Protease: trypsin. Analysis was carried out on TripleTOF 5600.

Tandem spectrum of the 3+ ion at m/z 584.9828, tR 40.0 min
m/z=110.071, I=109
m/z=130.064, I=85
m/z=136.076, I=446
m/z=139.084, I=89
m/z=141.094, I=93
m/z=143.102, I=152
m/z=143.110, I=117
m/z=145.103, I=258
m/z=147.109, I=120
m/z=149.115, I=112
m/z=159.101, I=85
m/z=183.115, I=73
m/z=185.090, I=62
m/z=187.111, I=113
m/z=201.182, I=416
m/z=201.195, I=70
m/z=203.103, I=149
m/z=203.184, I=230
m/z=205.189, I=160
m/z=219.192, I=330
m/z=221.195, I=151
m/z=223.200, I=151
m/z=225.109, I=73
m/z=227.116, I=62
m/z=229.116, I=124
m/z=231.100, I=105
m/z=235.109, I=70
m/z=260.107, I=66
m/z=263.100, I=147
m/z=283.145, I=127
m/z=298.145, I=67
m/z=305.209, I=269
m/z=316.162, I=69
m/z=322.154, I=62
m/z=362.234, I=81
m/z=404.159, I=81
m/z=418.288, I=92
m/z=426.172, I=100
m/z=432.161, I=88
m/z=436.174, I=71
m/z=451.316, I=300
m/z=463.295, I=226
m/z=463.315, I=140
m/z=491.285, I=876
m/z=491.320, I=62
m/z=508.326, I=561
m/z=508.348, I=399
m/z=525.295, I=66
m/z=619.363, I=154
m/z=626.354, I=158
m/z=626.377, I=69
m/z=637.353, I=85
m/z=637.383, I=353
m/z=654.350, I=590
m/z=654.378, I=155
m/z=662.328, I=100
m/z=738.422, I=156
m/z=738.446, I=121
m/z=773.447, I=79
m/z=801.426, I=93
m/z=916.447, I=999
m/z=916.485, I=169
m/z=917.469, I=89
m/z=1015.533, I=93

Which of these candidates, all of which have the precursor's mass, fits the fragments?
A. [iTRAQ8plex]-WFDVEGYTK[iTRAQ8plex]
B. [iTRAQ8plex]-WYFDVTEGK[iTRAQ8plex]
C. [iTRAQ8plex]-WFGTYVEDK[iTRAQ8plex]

B fits best.

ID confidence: 99%
Peak labels: 136.076 = imm. Y; 263.100 = internal-FD; 305.209 = tag ion; 451.316 = y1; 463.295 = a1; 491.285 = b1; 491.320 = y2-NH3; 508.348 = y2; 619.363 = y3-H2O; 626.354 = a2; 637.383 = y3; 654.350 = b2; 738.422 = y4; 801.426 = b3; 916.447 = b4; 1015.533 = b5